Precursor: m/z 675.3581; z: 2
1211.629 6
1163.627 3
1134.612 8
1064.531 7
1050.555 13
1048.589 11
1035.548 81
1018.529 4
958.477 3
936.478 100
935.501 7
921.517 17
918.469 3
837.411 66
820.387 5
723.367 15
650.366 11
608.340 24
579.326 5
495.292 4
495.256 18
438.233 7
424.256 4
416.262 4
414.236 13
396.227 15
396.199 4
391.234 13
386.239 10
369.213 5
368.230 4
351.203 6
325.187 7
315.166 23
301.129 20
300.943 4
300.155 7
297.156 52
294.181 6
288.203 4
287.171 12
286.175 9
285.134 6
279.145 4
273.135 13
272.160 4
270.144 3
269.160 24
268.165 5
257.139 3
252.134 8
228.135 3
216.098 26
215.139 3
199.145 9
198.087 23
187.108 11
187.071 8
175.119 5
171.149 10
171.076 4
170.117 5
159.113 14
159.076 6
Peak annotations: y2 294.181 | y4 438.233 | y5 495.256 | y6 608.340 | y7 723.367 | y8 837.411 | y9 936.478 | y10 1035.548 | y11 1134.612 | b3 216.098 | b4 315.166 | b5 414.236 | y8-NH3 820.387 | y9-H2O 918.469 | y10-NH3 1018.529 | b3-H2O 198.087 | b4-H2O 297.156 | b5-H2O 396.227 | b6-H2O 495.292 | a4 287.171 | a5 386.239 | int(AS) 159.076 | int(SV-CO) 159.113 | int(VV-CO) 171.149 | int(SV) 187.108 | int(VV) 199.145 | int(LGG) 228.135 | int(SVV-H2O) 268.165 | int(SVV) 286.175
ID: GASVVVNDLGGSFK - 0.99
Intensity explained: 69% | Bond coverage: 9 of 13 | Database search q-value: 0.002 | Stretches of unproven order: G1-S3, G11-S12, F13-K14

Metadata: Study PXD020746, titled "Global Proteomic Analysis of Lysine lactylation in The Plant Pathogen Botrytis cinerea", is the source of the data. Proteome-wide survey of lysine lactylation in the necrotrophic plant pathogen Botrytis cinerea. Mycelial proteins from a pooled set of cultures were digested, lactylated peptides were enriched with a pan anti-lactyllysine antibody and identified by LC-MS/MS; there is no comparison between conditions. Sample conditions: organism: Botrytis cinerea; strain: B05.10; material: mycelium; genotype: wild type; medium: YEPD; extract: anti-lactyllysine enriched tryptic peptides. The protease here was trypsin. MS/MS on Q Exactive HF, fragmentation by HCD.